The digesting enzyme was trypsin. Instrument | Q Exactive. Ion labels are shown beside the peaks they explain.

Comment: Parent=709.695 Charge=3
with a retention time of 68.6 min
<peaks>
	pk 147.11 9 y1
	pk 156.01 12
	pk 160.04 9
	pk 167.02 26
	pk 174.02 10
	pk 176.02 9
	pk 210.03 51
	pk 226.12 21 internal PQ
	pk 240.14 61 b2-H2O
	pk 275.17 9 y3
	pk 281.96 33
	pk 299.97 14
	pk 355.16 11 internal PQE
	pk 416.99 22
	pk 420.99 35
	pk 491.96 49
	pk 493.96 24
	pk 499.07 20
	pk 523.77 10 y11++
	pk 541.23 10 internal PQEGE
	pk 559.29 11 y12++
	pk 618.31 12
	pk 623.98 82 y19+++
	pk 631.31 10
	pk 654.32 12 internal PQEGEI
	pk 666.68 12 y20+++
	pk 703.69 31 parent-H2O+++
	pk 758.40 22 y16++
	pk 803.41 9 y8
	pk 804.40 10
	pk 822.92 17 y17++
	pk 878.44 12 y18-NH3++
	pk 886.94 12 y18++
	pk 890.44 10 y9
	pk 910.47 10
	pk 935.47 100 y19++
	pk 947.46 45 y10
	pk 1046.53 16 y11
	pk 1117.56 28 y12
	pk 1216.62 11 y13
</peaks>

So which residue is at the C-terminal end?
K, that is, lysine.

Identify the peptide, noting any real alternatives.
EKPQEGEIVAVGSGARDEAGK
Estimated probability: 99%
Runners-up: n/a